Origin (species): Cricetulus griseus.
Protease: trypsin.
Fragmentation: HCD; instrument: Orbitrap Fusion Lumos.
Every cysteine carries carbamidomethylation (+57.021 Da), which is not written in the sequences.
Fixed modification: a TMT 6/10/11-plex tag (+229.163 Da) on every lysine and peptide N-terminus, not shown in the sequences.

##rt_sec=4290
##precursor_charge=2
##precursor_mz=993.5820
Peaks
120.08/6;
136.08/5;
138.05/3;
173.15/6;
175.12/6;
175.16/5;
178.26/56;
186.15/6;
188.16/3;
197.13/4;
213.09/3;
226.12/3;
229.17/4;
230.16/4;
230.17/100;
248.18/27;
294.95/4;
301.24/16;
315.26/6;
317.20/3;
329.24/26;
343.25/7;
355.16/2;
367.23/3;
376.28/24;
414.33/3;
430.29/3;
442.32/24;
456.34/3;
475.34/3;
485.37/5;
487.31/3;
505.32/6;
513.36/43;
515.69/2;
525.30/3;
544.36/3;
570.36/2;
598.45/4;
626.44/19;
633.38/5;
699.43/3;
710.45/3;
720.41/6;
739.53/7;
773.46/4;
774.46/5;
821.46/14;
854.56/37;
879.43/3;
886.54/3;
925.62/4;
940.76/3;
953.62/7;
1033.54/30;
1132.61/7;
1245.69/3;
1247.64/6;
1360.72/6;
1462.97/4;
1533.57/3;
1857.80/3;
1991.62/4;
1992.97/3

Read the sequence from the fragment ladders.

Converting the precursor at m/z 993.5820 (2+) to neutral mass gives 1985.149 Da.

Series: y; read from: C-terminus; start: water plus a proton (19.018):
y1 376.28: +357.26 = K(+229.16)
y2 505.32: +129.04 = E
y3 633.38: +128.06 = Q
y4 720.41: +87.03 = S
y5 821.46: +101.05 = T
y7 1033.54: +212.08 = a gap that may be D + P (this step gives no order)
y8 1132.61: +99.07 = V
y9 1247.64: +115.03 = D
y10 1360.72: +113.08 = L/I
Remainder from the last y ion to MH+: 625.44 = residues not identified by this step

b-ion ladder, read starting at the N-terminus, from a single proton (1.007):
b1 329.24: +328.23 = V with the terminal +229.16
b2 442.32: +113.08 = L/I
b3 513.36: +71.04 = A
b4 626.44: +113.08 = L/I
b5 739.53: +113.09 = L/I
b6 854.56: +115.03 = D
b7 953.62: +99.06 = V

What the steps support is VLALLDV(212.08 Da)TSQEK; they leave the rest open. Each L may be isoleucine.

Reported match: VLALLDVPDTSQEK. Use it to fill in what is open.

212.08 = PD (calculated 212.080)
Calculated mass 1985.145 Da; observed 1985.149 Da.

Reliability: confident
Annotation:
y1 376.28
y2 505.32
y3 633.38
y4 720.41
y5 821.46
y7 1033.54
y8 1132.61
y9 1247.64
y10 1360.72
b1 329.24
b2 442.32
b3 513.36
b4 626.44
b5 739.53
b6 854.56
b7 953.62
y2-18 487.31
a1 301.24
a2 414.33
a3 485.37
a4 598.45
a7 925.62
int. VP 197.13
int. PD 213.09
cleaved tag 230.17